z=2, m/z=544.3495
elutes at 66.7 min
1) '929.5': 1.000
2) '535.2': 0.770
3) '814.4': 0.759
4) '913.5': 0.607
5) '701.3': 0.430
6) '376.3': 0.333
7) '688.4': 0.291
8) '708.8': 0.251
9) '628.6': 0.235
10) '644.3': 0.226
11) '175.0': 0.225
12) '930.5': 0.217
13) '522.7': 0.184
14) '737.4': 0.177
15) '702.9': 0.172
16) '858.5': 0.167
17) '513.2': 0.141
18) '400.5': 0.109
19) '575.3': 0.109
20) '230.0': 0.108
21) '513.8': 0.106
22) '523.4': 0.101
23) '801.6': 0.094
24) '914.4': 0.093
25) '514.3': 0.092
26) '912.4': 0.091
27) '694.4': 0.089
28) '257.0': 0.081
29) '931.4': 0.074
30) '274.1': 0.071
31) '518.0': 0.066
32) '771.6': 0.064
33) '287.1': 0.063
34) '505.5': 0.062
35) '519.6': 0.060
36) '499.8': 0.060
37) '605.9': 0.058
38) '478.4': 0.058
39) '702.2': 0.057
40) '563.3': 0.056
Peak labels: parent-H2O^2+ 535.2, b6 814.4, b7 913.5, b5 701.3, y6 688.4, b4 644.3, y1 175.0, y5 575.3, y7 801.6, b7 isotope 914.4, y2 274.1, b1 287.1, b5 isotope 702.2
Likeliest peptide: (tmt)-GILMGLVR, 0.99
Chemical formula: C46[13C]4H91N12[15N]O11S; Error: +5.3 ppm; Matched intensity: 47%; Backbone bonds with an ion: 7 of 7; From protein: Glutathione S-transferase GstB (gstB, P0ACA7); Residues: 112-119; Taxon: Escherichia coli; Precursor neutral mass: 1086.684 Da; Residues whose order the peaks leave open: none

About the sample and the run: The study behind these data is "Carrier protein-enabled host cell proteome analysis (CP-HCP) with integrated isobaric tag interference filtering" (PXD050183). Biological source: Escherichia coli. The sample: strain: DH5-alpha; material: cell lysate digest; medium: LB broth. The digestion used trypsin. Measured on Orbitrap Fusion (CID). Fragment tolerance: 0.5 m/z.